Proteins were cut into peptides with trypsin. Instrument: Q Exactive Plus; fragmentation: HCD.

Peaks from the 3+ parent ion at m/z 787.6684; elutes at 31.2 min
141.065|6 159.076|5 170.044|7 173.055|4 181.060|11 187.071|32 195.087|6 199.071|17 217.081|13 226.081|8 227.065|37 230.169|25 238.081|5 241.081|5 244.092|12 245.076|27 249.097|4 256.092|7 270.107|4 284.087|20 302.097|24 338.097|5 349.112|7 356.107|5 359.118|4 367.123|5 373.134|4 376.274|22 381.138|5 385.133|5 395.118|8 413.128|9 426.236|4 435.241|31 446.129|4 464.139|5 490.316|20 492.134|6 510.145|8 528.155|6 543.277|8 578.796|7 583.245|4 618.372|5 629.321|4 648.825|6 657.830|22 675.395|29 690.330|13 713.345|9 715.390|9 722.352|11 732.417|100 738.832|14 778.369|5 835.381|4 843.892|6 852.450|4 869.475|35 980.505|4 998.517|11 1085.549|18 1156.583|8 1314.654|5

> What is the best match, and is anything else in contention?
* EDGEDENEEGTASEHGGQNK(+229.16), almost certain

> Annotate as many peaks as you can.
376.274 [y1], 490.316 [y2], 618.372 [y3], 675.395 [y4], 732.417 [y5], 869.475 [y6], 435.241 [y6++], 998.517 [y7], 1085.549 [y8], 543.277 [y8++], 1156.583 [y9], 578.796 [y9++], 629.321 [y10++], 1314.654 [y11], 657.830 [y11++], 722.352 [y12++], 843.892 [y14++], 245.076 [b2], 302.097 [b3], 715.390 [y5-NH3], 852.450 [y6-NH3], 980.505 [y7-H2O], 648.825 [y11-H2O++], 713.345 [y12-H2O++], 835.381 [y14-NH3++], 227.065 [b2-H2O], 284.087 [b3-H2O], 413.128 [b4-H2O], 528.155 [b5-H2O], 217.081 [a2], 141.065 [int GT-H2O], 159.076 [int GT], 173.055 [int DG], 187.071 [int GE], 195.087 [int HG], 226.081 [int EN-H2O], 244.092 [int EN], 359.118 [int DEN], 373.134 [int ENE], 230.169 [intact tag]

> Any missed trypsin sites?
Zero missed sites.

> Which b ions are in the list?
b2 and b3.